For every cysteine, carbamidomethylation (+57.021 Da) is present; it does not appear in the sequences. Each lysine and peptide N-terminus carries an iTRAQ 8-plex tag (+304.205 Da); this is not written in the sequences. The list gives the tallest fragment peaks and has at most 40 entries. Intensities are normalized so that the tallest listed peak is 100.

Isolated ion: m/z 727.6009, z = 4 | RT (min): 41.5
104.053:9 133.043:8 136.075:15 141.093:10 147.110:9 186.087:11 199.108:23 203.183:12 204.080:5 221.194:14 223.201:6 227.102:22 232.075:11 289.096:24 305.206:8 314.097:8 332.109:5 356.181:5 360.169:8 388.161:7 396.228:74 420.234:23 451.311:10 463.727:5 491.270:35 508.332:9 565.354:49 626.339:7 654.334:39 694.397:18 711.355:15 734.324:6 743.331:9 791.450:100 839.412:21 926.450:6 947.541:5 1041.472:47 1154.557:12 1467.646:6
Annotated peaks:
* 451.31 = y1 +K
* 508.33 = y2 +G
* 565.35 = y3 +G
* 694.40 = y4 +E
* 791.45 = y5 +P
* 396.23 = y5 2+
* 947.54 = y7 +GV
* 420.23 = b1 +D
* 491.27 = b2 +A
* 654.33 = b3 +Y
* 711.36 = b4 +G
* 839.41 = b5 +Q
* 926.45 = b6 +S
* 1041.47 = b7 +D
* 1154.56 = b8 +I
* 1467.65 = b11-H2O
* 626.34 = a3
* 186.09 = internal GQ
* 199.11 = internal PE-CO
* 227.10 = internal PE
* 232.08 = internal CA
* 289.10 = internal CAG
* 314.10 = internal EDS-H2O
* 332.11 = internal EDS
* 388.16 = internal CAGV
* 104.05 = imm M
* 133.04 = imm C(cam)
* 136.08 = imm Y
Potential peptides:
* DAYGQSDIEDSMICAGVPEGGK (99%)
Mods: only the fixed ones; Theoretical neutral mass: 2906.3887 Da; Precursor mass error: -4.9 ppm; Share of listed intensity explained: 86%; Cleavages seen: 14 of 21; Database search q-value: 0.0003

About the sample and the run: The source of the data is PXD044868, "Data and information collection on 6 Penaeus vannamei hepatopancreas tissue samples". The biological source of the sample is Penaeus vannamei. Recorded for this sample: material: hepatopancreas; treatment: white spot syndrome virus infection; time: 12 h post infection. The protein sample was treated with trypsin for digestion. Mass spectrometer: Q Exactive HF.